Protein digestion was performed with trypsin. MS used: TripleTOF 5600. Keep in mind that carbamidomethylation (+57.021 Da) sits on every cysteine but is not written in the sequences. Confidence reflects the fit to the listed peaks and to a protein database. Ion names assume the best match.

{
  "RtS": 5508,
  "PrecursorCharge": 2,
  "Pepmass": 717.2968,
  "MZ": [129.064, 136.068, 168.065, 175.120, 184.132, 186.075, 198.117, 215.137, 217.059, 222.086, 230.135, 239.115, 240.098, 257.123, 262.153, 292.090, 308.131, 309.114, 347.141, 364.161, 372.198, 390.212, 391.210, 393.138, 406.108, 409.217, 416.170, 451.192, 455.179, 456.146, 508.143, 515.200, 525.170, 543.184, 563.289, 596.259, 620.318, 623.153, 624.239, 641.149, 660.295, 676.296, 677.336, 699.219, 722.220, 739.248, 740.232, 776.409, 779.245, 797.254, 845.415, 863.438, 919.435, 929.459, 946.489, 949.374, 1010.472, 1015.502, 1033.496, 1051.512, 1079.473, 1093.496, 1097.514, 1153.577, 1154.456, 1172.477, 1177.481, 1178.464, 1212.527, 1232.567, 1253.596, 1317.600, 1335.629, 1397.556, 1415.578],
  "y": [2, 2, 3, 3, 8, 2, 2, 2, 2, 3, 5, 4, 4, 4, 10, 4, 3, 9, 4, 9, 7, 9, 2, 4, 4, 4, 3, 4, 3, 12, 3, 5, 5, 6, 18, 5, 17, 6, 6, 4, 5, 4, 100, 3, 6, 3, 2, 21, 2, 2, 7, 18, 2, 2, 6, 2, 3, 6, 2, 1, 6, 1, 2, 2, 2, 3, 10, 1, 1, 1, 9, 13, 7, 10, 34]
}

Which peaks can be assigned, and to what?
175.120 y1 +R, 262.153 y2 +S, 409.217 y3 +F, 563.289 y5 +PG, 620.318 y6 +G, 677.336 y7 +G, 776.409 y8 +V, 863.438 y9 +S, 1010.472 y10 +M[Oxidation], 1177.481 y11 +S[Phospho], 257.123 b2 +QQ, 391.210 y3-H2O, 845.415 y9-H2O, 1079.473 y11-H3PO4, 239.115 b2-H2O, 240.098 b2-NH3, 406.108 b3-H2O, 739.248 b6-H2O, 740.232 b6-NH3, 797.254 b7-NH3, 1154.456 b11-H2O

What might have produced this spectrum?
QQS[Phospho]M[Oxidation]SVGGPGFSR (high)